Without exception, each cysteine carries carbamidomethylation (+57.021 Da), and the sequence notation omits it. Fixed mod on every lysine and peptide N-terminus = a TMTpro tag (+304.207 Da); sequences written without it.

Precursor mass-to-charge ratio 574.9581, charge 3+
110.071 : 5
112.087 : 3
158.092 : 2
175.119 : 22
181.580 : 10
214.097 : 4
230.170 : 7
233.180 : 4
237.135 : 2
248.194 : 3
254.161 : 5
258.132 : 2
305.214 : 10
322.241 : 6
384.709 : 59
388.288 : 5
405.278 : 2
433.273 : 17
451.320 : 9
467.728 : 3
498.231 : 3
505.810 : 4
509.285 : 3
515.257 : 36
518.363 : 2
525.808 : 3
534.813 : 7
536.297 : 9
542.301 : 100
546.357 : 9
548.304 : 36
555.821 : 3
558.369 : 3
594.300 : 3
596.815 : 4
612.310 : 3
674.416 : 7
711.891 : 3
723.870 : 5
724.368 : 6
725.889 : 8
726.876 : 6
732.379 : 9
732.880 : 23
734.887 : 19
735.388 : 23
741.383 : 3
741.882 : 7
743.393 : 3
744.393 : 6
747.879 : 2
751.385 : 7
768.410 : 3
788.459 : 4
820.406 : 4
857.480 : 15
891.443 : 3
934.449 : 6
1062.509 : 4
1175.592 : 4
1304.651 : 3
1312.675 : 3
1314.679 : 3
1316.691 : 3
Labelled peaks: 175.119: y1 | 515.257: y5 | 258.132: y5 2+ | 768.410: y7 | 384.709: y7 2+ | 433.273: b1 | 546.357: b2 | 674.416: b3 | 788.459: b4 | 158.092: y1-NH3 | 498.231: y5-NH3 | 751.385: y7-NH3 | 596.815: y11-H3PO4 2+ | 857.480: b5-H3PO4 | 555.821: b7-H3PO4 2+ | 725.889: b11-H3PO4 2+ | 405.278: a1 | 518.363: a2 | 542.301: precursor-H3PO4 3+ | 254.161: internal PR | 594.300: internal PRPGGE | 112.087: Imm-R-NH3 | 305.214: whole tag
Peptide candidates:
1. QLQNS[Phospho]PRPGGER [99%]
Formula: C62[13C]7H117N22[15N]2O25P | Theoretical neutral mass: 1721.8535 Da | Precursor error: -0.6 ppm | Explained intensity: 55% | Bond coverage: 7 of 11 | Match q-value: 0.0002 | Species: Mus musculus | Observed mass: 1721.852 Da | Stretches of unproven order: P6-R7, P8-E11

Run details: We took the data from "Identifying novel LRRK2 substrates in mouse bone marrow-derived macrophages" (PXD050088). The origin of the sample is Mus musculus. Experimental condition: material: bone marrow-derived macrophages. Proteins were proteolysed with trypsin. Spectra from Orbitrap Eclipse, fragmentation method HCD.